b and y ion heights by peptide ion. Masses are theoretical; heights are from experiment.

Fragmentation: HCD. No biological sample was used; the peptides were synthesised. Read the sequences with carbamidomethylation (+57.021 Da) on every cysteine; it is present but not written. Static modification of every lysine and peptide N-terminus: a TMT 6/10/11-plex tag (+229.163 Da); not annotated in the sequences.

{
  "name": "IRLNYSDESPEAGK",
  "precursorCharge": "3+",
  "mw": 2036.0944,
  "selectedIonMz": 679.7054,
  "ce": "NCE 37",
  "mzs": [217.152,250.181,343.254,363.745,365.718,376.276,409.234,433.297,445.276,488.793,499.355,504.334,546.306,610.827,612.439,633.377,654.343,702.870,726.482,730.430,767.391,802.910,817.462,831.420,889.546,946.504,976.578,1061.531,1091.605,1148.563,1220.647,1307.679,1533.775],
  "intensities": [1,4,3,4,29,14,2,53,2,5,2,82,100,40,1,43,26,4,3,66,13,3,16,2,2,11,2,2,23,1,12,10,2],
  "label": ["y2++","b2++","b1","b4++","y5++","y1","y6++","y2","b5++","b6++","b2","y3","b7++","b8++","b3","y4","b9++","b10++","b4","y5","b11++","b12++","y6","b13++","b5","y7","b6","y8","b7","y9","b8","b9","b11"]
}

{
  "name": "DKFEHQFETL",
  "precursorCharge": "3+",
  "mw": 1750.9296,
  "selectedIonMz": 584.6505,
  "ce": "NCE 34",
  "mzs": [132.102,233.150,345.197,351.731,425.265,489.787,558.316,622.345,695.880,760.401,810.925,978.566,1115.625],
  "intensities": [6,14,7,2,3,36,100,46,10,13,1,3,1],
  "label": ["y1","y2","b1","b2++","b3++","b4++","b5++","b6++","b7++","b8++","b9++","b4","b5"]
}

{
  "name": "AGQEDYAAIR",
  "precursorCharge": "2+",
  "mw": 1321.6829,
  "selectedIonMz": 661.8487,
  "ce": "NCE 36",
  "mzs": [175.119,288.203,301.207,358.229,359.240,430.277,486.287,593.341,615.330,708.367,730.357,837.410,893.420,964.457,965.469,1022.490,1035.495,1148.578],
  "intensities": [48,4,18,7,3,7,14,85,12,13,100,6,28,47,24,29,47,22],
  "label": ["y1","y2","b1","b2","y3","y4","b3","y5","b4","y6","b5","y7","b6","b7","y8","y9","b8","b9"]
}

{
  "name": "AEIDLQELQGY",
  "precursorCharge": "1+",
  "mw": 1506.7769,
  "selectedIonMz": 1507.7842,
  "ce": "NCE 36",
  "mzs": [301.207,430.250,543.334,658.361,771.445,899.504,1028.546,1141.630,1269.689],
  "intensities": [11,37,13,100,25,33,31,5,1],
  "label": ["b1","b2","b3","b4","b5","b6","b7","b8","b9"]
}